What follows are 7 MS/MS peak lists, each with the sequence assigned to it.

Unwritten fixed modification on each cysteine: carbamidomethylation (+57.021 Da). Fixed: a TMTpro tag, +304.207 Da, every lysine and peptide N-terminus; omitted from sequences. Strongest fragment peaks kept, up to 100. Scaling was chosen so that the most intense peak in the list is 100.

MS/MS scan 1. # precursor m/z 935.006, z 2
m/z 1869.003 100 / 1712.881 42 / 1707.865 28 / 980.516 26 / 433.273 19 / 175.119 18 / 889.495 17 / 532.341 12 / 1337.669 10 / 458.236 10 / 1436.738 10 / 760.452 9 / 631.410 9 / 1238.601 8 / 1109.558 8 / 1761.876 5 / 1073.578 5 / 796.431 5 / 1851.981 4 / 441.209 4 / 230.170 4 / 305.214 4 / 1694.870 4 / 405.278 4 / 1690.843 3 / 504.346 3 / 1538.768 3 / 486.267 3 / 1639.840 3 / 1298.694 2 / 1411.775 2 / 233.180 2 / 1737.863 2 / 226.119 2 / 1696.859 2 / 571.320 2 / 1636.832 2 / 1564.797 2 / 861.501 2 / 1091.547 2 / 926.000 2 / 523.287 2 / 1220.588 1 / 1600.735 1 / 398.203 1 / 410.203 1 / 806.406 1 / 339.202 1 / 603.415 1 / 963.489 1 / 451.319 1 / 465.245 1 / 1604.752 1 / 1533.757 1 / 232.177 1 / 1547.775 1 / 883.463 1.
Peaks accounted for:
175.119 y1
226.119 internal PQ
305.214 cleaved tag
339.202 internal PQL
405.278 a1
410.203 internal PSPQ
433.273 b1
441.209 y4-NH3
458.236 y4
504.346 a2
523.287 internal PSPQL
532.341 b2
571.320 y5
603.415 a3
631.410 b3
760.452 b4
796.431 y7
861.501 a5
883.463 y8
889.495 b5
926.000 parent-H2O^2
963.489 y9-NH3
980.516 y9
1073.578 b7
1091.547 y10-H2O
1109.558 y10
1220.588 y11-H2O
1238.601 y11
1298.694 b9
1337.669 y12
1411.775 b10
1436.738 y13
1869.003 parent
Proposed sequence: QVVEEPSPQLPADR
Confidence in the match: high, 99%
Cleavages seen: 10 of 13 | Observed mass: 1867.997 Da | Residues whose order the peaks leave open: P8-Q9, P11-D13

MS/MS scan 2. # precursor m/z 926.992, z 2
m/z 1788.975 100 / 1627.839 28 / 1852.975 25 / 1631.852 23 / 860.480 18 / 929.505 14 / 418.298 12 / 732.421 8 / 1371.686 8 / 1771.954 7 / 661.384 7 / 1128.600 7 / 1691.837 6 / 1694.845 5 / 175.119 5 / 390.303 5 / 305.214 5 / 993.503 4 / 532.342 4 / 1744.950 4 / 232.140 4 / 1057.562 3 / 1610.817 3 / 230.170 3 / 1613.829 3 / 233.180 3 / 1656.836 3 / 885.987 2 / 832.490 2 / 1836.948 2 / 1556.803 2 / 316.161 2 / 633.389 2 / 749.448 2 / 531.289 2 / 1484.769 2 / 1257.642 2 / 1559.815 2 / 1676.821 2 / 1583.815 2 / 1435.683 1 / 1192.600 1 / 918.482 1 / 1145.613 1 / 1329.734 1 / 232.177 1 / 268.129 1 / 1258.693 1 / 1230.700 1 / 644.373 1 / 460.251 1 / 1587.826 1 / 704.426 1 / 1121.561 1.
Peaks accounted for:
175.119 y1
305.214 cleaved tag
390.303 a1
418.298 b1
460.251 y4-CH4SO
531.289 y5-CH4SO
532.342 b2
633.389 a3
644.373 y6-CH4SO
661.384 b3
704.426 a4
732.421 b4
832.490 a5
860.480 b5
918.482 parent-NH3^2
929.505 y9-CH4SO
993.503 y9
1057.562 y10-CH4SO
1121.561 y10
1128.600 y11-CH4SO
1145.613 b8
1192.600 y11
1230.700 a9
1257.642 y12-CH4SO
1258.693 b9
1329.734 b10
1371.686 y13-CH4SO
1435.683 y13
1852.975 parent
Proposed sequence: LNEAQPSTIATTM[Oxidation]R
Confidence in the match: high, 99%
Cleavages seen: 9 of 13 | Observed mass: 1851.969 Da | Residues whose order the peaks leave open: P6-T8, T11-M13

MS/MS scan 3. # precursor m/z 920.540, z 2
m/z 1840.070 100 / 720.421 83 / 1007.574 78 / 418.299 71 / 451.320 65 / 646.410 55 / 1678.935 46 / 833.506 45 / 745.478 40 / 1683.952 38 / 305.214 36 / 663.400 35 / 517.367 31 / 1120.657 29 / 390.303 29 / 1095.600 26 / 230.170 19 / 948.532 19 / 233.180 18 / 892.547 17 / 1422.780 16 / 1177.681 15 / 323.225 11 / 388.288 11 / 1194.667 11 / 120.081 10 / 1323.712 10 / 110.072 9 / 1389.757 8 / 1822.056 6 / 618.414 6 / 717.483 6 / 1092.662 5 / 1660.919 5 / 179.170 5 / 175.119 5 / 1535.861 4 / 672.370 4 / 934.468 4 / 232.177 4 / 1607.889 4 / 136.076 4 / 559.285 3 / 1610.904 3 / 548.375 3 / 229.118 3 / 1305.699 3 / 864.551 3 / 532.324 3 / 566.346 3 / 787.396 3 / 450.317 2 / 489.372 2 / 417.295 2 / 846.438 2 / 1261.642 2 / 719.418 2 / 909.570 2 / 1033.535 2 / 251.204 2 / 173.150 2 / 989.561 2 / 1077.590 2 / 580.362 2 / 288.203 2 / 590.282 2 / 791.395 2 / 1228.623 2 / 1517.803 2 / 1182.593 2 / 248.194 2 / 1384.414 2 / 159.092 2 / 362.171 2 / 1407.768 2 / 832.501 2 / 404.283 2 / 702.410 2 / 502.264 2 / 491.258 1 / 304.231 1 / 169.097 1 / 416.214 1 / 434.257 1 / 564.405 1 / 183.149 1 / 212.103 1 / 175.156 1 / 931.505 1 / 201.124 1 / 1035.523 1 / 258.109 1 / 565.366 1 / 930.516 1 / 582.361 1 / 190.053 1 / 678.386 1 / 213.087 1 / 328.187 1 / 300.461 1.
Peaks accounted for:
120.081 imm. F
201.124 internal VE-CO
213.087 internal PD
229.118 internal VE
305.214 cleaved tag
328.187 internal VEV
362.171 internal VFD
390.303 a1
418.299 b1
451.320 y1
489.372 a2
517.367 b2
566.346 y2
618.414 a3
646.410 b3
663.400 y3
702.410 y4-H2O
717.483 a4
720.421 y4
745.478 b4
833.506 y5
864.551 a5
892.547 b5
930.516 y6-H2O
931.505 y6-NH3
948.532 y6
989.561 b6-H2O
1007.574 b6
1077.590 y7-H2O
1092.662 a7
1095.600 y7
1120.657 b7
1177.681 b8
1194.667 y8
1305.699 y9-H2O
1323.712 y9
1389.757 b10
1422.780 y10
1840.070 parent
Proposed sequence: IVEVFDIGPDK
Confidence in the match: high, 99%
Cleavages seen: 10 of 10 | Observed mass: 1839.065 Da | Residues whose order the peaks leave open: none

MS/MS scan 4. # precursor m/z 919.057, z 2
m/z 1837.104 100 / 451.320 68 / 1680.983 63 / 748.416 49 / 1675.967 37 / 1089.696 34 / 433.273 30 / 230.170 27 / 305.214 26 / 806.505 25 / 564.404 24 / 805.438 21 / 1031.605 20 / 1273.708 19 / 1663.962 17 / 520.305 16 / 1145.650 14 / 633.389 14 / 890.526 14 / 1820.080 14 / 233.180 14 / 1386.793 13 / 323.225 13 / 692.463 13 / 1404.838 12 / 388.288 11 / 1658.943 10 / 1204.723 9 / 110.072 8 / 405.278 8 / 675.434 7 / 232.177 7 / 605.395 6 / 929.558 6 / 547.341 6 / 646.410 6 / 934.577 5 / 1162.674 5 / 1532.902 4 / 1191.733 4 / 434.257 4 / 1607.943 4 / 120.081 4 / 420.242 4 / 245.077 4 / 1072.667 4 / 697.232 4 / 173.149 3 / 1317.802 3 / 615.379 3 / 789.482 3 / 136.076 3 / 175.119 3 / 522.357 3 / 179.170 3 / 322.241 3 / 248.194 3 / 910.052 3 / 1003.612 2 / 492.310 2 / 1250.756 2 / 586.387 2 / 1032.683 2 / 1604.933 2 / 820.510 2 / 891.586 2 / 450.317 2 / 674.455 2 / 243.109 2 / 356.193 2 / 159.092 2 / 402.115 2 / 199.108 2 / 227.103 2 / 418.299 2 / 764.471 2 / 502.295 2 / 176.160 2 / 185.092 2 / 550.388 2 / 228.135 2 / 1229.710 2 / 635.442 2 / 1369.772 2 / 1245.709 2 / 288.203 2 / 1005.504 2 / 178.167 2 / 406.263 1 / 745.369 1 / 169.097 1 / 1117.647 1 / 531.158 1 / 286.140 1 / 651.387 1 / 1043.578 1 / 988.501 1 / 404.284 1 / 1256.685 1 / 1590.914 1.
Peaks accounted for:
228.135 internal LN
243.109 internal NQ
286.140 internal LDG
305.214 cleaved tag
356.193 internal LNQ
405.278 a1
433.273 b1
451.320 y1
492.310 a2
502.295 b2-H2O
520.305 b2
564.404 y2
605.395 a3
615.379 b3-H2O
633.389 b3
674.455 y3-H2O
675.434 y3-NH3
692.463 y3
748.416 b4
789.482 y4-NH3
805.438 b5
806.505 y4
910.052 parent-H2O^2
1003.612 a7
1031.605 b7
1032.683 y6
1072.667 y7-NH3
1089.696 y7
1117.647 a8
1145.650 b8
1204.723 y8
1245.709 a9
1256.685 b9-NH3
1273.708 b9
1317.802 y9
1369.772 b10-NH3
1386.793 b10
1404.838 y10
1837.104 parent
Proposed sequence: QSLDGLLNQLK
Confidence in the match: high, 99%
Cleavages seen: 9 of 10 | Observed mass: 1836.099 Da | Residues whose order the peaks leave open: none

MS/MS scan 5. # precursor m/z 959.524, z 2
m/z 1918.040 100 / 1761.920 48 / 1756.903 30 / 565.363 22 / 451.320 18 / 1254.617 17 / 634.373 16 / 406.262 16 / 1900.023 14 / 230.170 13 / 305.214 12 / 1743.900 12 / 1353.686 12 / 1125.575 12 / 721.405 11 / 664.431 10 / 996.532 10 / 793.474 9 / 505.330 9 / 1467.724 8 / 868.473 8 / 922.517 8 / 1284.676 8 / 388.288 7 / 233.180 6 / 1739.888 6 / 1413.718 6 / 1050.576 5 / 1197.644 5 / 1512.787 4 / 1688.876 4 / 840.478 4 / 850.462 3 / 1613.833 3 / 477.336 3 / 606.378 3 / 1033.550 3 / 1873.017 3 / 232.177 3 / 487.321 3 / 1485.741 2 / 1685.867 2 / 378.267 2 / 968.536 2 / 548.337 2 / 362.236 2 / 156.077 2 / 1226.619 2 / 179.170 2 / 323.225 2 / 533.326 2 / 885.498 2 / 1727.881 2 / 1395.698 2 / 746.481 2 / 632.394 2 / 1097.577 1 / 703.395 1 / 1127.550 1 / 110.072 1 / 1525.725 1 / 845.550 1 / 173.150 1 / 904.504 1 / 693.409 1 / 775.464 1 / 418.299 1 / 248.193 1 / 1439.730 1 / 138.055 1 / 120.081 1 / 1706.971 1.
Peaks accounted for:
120.081 imm. F
305.214 cleaved tag
378.267 a1
406.262 b1
451.320 y1
477.336 a2
487.321 b2-H2O
505.330 b2
548.337 y2-NH3
565.363 y2
606.378 a3
634.373 b3
664.431 y3
693.409 a4
703.395 b4-H2O
721.405 b4
775.464 y4-H2O
793.474 y4
840.478 a5
850.462 b5-H2O
868.473 b5
904.504 y5-H2O
922.517 y5
968.536 a6
996.532 b6
1033.550 y6-NH3
1050.576 y6
1097.577 a7
1125.575 b7
1197.644 y7
1226.619 a8
1254.617 b8
1284.676 y8
1353.686 b9
1395.698 y9-H2O
1413.718 y9
1439.730 a10
1467.724 b10
1512.787 y10
1918.040 parent
Proposed sequence: TVESFQEEVNK
Confidence in the match: high, 99%
Cleavages seen: 10 of 10 | Observed mass: 1917.033 Da | Residues whose order the peaks leave open: none

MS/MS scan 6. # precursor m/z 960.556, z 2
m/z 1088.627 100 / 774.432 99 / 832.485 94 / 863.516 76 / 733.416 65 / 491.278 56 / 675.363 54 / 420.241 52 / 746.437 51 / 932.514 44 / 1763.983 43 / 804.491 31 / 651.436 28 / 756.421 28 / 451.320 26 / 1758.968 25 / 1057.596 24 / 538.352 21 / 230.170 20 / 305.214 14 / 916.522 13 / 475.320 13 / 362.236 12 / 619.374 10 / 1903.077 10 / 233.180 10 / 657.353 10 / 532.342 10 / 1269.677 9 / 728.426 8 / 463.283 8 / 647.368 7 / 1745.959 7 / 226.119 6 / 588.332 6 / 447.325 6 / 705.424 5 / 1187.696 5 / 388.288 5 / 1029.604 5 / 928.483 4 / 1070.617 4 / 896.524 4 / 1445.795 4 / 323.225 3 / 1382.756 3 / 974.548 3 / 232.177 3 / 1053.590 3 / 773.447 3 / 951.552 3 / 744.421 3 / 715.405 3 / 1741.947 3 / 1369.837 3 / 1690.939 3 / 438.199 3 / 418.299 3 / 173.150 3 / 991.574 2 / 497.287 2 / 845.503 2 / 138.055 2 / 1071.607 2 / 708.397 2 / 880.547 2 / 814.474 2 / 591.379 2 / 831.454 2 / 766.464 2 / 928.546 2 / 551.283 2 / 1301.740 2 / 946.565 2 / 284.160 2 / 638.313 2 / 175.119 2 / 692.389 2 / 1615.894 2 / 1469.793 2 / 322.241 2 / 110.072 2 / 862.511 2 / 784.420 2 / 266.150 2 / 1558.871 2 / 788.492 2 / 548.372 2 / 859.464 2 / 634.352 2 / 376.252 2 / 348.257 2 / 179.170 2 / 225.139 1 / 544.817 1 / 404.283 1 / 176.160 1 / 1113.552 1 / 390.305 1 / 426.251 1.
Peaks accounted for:
226.119 internal PQ
305.214 cleaved tag
362.236 b1
438.199 internal PQPD
447.325 a2
451.320 y1
475.320 b2
532.342 b3
538.352 y2
544.817 y7^2
551.283 internal PQPDL
591.379 a4
619.374 b4
638.313 internal PQPDLS
651.436 y3
705.424 a5
715.405 b5-H2O
733.416 b5
766.464 y4
804.491 a6
814.474 b6-H2O
832.485 b6
845.503 y5-H2O
863.516 y5
951.552 parent-H2O^2
974.548 y6-NH3
991.574 y6
1029.604 a8
1057.596 b8
1070.617 y7-H2O
1071.607 y7-NH3
1088.627 y7
1187.696 y8
1269.677 b10
1301.740 y9
1382.756 b11
1445.795 y11
1469.793 b12
1558.871 y12
Proposed sequence: GLGSNVPQPDLSK
Confidence in the match: high, 99%
Cleavages seen: 12 of 12 | Observed mass: 1919.097 Da | Residues whose order the peaks leave open: none

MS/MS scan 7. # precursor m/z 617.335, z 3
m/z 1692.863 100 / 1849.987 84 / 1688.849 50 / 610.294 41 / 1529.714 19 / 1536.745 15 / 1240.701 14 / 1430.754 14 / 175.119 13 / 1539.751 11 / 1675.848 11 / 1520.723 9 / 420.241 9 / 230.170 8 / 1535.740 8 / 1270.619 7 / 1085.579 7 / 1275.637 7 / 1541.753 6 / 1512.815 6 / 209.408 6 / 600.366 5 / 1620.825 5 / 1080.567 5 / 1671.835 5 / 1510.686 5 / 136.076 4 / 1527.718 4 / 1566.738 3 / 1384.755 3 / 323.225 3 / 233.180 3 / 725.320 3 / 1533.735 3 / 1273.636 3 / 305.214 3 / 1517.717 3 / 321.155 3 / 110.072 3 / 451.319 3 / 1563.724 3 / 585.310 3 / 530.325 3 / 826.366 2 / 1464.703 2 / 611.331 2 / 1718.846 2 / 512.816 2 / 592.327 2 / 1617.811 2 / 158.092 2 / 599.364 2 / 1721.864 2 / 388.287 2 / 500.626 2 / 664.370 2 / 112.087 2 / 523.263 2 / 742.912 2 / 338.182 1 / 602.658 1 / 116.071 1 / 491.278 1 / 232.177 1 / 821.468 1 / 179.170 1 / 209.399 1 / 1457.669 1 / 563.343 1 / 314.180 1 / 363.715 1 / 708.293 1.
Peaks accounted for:
112.087 imm. R-NH3
136.076 imm. Y
158.092 y1-NH3
175.119 y1
305.214 cleaved tag
321.155 y2-NH3
338.182 y2
420.241 b1
491.278 b2
512.816 b4^2
523.263 y4
563.343 b5^2
592.327 b3
610.294 y5
611.331 parent-H2O^3
664.370 b7^2
708.293 y6-NH3
725.320 y6
826.366 y7
1240.701 b6
1384.755 b8
1430.754 y10
1512.815 b9
1849.987 parent
Proposed sequence: DATKTDSGQYR
Confidence in the match: high, 99%
Cleavages seen: 10 of 10 | Observed mass: 1848.983 Da | Residues whose order the peaks leave open: none

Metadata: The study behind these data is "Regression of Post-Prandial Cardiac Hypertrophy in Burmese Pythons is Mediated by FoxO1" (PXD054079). The sample was obtained from Python bivittatus. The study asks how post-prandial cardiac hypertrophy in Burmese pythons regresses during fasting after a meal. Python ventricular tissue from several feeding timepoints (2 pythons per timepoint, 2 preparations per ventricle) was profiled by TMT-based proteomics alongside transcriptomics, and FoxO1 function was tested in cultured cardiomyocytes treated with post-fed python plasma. Digestion enzyme: trypsin. The measurements were made on Q Exactive HF-X. Processing: isotope clusters collapsed and converted to charge 1; other peaks left as measured.